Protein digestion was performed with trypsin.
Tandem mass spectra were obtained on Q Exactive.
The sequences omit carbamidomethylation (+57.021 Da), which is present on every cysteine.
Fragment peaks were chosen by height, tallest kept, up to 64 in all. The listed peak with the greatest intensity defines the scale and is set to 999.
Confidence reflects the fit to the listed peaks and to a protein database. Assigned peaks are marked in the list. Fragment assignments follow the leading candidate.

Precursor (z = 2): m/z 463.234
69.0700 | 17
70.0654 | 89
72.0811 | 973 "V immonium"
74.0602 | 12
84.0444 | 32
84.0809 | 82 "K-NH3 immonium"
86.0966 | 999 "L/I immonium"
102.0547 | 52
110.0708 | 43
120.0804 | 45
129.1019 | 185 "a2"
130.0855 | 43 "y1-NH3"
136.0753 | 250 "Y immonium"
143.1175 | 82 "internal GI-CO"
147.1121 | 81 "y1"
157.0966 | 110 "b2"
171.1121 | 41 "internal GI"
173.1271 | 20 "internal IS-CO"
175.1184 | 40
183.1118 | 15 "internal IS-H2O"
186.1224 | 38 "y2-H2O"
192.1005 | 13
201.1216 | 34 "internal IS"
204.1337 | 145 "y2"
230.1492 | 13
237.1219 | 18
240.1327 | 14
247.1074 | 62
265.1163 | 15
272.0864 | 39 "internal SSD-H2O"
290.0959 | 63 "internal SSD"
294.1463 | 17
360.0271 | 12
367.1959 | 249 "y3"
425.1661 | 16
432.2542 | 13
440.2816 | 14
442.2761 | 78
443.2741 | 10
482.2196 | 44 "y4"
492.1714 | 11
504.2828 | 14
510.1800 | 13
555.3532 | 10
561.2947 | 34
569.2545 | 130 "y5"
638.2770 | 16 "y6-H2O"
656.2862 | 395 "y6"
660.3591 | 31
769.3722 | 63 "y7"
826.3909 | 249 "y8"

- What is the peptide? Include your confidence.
  VGISSDYGK
ID confidence: 99%
Other contenders: none in contention

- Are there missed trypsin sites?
  No missed cleavages.